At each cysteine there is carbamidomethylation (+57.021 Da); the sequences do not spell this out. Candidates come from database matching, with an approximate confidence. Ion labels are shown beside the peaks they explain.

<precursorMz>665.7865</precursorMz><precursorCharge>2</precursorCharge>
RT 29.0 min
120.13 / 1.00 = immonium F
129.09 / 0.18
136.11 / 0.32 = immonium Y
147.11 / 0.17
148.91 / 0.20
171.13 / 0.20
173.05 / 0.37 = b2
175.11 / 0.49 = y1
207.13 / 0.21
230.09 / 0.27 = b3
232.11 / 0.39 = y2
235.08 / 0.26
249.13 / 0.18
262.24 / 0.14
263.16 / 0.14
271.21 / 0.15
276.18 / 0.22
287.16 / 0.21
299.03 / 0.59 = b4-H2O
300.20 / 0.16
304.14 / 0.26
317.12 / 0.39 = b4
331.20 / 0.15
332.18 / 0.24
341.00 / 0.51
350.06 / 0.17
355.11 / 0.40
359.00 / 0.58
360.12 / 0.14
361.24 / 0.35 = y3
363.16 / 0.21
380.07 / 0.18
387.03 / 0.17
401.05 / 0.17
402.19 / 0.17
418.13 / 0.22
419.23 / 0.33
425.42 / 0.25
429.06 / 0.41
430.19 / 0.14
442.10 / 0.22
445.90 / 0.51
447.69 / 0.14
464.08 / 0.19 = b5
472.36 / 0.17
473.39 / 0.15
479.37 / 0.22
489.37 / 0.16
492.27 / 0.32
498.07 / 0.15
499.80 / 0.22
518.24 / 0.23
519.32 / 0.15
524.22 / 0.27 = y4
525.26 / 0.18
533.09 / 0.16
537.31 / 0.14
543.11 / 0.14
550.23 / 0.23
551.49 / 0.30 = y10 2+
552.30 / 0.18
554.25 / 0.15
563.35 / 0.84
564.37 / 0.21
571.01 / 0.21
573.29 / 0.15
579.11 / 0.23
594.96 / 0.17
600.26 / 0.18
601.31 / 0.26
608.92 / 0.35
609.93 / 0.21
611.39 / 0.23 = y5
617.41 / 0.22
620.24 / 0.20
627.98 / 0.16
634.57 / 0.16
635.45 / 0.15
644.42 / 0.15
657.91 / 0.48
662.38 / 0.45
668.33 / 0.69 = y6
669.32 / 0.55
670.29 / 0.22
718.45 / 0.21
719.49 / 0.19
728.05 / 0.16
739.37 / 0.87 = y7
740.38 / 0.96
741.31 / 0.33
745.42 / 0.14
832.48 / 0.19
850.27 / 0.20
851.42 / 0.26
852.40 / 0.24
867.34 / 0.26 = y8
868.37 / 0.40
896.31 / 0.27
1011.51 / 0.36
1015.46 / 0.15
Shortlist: {"DGGSFQAGSYEGR": "99%"}
Formula: C55H79N17O22
Share of listed intensity explained: 25%
Backbone bonds with an ion: 11 of 12
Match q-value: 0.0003
Precursor neutral mass: 1329.558 Da
Residues the ladder does not order: D1-G2

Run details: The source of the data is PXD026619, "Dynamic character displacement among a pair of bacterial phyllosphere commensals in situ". The study's record names Rhizobium sp. Leaf68 and Sphingomonas sp. Leaf257. enzyme=trypsin. Data were collected with HCD fragmentation on Orbitrap Fusion. Low-resolution MS/MS; allow 0.5 m/z on fragment masses.